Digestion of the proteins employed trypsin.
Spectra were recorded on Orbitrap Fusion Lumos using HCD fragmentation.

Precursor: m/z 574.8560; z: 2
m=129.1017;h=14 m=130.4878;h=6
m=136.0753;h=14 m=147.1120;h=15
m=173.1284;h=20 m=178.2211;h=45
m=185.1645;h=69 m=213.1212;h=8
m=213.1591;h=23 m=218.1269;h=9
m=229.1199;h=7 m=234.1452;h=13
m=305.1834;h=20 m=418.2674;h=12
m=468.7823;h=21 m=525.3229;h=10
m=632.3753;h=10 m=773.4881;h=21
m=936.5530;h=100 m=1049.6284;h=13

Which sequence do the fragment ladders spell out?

Converting the precursor at m/z 574.8560 (2+) to neutral mass gives 1147.697 Da.

y series from the C-terminal end, starting value H2O + H+ (19.018):
y1 147.1120: +128.0942 = K
y2 234.1452: +87.0332 = S
y3 305.1834: +71.0382 = A
y4 418.2674: +113.0840 = L/I
y? 773.4881: +355.2207 = an unread stretch
y? 936.5530: +163.0649 = Y
y? 1049.6284: +113.0754 = L/I
What remains between the final y ion and the whole peptide (MH+)? 99.08 = V

From these steps alone: VLY{355.2207}LASK. Mass does not tell L from I, so L stands for either.

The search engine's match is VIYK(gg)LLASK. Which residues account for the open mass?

The gap of 355.2207 is K(gg)L, calculated 355.222.
The whole peptide comes to 1147.696 Da, against 1147.697 measured.

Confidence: very high
Explained peaks:
| m/z | ion |
|---|---|
| 129.1017 | y1-H2O |
| 136.0753 | Y immonium |
| 147.1120 | y1 |
| 185.1645 | a2 |
| 213.1591 | b2 |
| 234.1452 | y2 |
| 305.1834 | y3 |
| 418.2674 | y4 |
| 468.7823 | y7++ |
| 525.3229 | y8++ |
| 632.3753 | internal IYK(gg)L |
| 773.4881 | y6 |
| 936.5530 | y7 |
| 1049.6284 | y8 |